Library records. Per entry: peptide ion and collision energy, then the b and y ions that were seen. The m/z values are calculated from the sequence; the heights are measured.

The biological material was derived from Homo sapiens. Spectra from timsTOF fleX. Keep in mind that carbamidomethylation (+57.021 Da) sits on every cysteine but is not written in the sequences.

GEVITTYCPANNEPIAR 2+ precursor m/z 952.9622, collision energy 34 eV
286.140	999	b3
399.224	720	b4
456.293	256	y4
500.271	767	b5
585.336	639	y5
601.319	395	b6
764.383	569	b7
813.421	105	y7
884.458	534	y8
924.413	825	b8
981.511	999	y9
1092.503	790	b10
1141.542	465	y10
1304.605	500	y11
1320.589	105	b12

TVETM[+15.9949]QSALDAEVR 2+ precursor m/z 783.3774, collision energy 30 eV
274.187	450	y2
330.166	368	b3
403.230	514	y3
474.267	999	y4
578.249	415	b5
589.294	777	y5
702.378	397	y6
706.308	292	b6
773.415	146	y7
793.340	608	b7
860.447	614	y8
864.377	403	b8
977.461	111	b9
988.506	473	y9
1092.488	350	b10
1135.541	374	y10
1236.589	327	y11
1292.568	140	b12

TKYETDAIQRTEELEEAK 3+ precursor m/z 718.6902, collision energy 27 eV
230.150	698	b2
347.193	442	y3
393.213	692	b3
522.256	218	b4
552.780	551	y9++
589.319	551	y5
623.304	333	b5
673.352	384	y11++
708.870	903	y12++
718.362	621	y6
718.854	256	b12++
738.330	243	b6
766.384	666	y13++
816.907	256	y14++
881.429	743	y15++
904.439	403	b15++
922.452	333	b8
962.960	999	y16++
968.960	704	b16++
1027.008	442	y17++
1232.612	282	y10